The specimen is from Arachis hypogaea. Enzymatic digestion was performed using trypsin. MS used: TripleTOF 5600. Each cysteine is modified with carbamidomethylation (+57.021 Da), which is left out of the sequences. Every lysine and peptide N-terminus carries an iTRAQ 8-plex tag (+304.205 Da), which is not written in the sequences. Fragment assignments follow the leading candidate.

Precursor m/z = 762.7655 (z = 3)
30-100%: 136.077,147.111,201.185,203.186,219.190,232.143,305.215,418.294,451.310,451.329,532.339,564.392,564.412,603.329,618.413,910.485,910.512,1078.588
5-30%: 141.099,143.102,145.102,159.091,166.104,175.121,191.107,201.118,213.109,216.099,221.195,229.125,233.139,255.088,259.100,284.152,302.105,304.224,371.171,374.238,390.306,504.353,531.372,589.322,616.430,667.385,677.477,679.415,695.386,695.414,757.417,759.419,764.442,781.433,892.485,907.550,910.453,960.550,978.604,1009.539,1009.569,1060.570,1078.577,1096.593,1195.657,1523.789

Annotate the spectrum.
136.077 = immonium Y, 305.215 = whole tag, 390.306 = a1, 418.294 = b1, 451.310 = y1, 504.353 = a2, 532.339 = b2, 564.412 = y2, 677.477 = y3, 695.414 = b3, 892.485 = b5-H2O, 907.550 = y5, 910.485 = b5, 960.550 = y6-H2O, 1009.569 = b6, 1078.588 = b7-H2O, 1096.593 = b7, 1195.657 = b8

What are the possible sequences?
LNYSQVSVLADDILK
P(correct): 99%